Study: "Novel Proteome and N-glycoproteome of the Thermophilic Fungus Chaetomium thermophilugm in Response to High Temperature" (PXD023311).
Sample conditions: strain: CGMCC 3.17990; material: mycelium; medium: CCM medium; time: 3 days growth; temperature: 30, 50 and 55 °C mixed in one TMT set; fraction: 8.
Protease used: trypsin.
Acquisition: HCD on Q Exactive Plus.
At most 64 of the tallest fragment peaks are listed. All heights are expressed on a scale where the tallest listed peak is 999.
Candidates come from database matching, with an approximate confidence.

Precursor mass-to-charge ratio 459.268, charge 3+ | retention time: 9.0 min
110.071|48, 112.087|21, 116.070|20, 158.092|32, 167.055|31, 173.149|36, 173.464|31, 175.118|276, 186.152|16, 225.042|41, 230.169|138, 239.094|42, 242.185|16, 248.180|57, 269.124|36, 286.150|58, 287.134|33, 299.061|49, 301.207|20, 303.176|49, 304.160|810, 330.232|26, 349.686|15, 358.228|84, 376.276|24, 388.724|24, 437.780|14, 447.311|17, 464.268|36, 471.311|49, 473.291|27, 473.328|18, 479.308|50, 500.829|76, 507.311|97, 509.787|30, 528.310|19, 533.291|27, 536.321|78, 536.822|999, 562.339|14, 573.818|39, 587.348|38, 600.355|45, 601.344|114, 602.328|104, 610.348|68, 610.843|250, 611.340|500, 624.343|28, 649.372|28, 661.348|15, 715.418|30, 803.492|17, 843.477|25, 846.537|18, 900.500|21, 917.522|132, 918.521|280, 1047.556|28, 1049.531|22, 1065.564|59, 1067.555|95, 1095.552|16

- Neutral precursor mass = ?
  It comes to 1374.782 Da, via (m/z − 1.00728) × 3.

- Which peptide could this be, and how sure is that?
  [TMT6plex]-QLEK[TMT6plex]DER
Confidence: 99%

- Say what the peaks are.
  y1 (175.118), y2 (304.160), y4++ (388.724), y6++ (509.787), b1 (358.228), b2 (471.311), b3 (600.355), b4++ (479.308), b5++ (536.822), b6++ (601.344), y1-NH3 (158.092), y2-H2O (286.150), y2-NH3 (287.134), b5-NH3++ (528.310), a1 (330.232), int(K[TMT6plex]D) (473.291), int(LEK[TMT6plex]D) (715.418), R-NH3 immonium (112.087), whole tag (230.169)

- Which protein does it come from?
  Uncharacterized protein (CTHT_0021380, G0S3I5, Chaetomium thermophilum), residues 175 to 181.

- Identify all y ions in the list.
  y1, y2, y4 and y6.

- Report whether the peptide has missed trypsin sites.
  1 in total, after K4.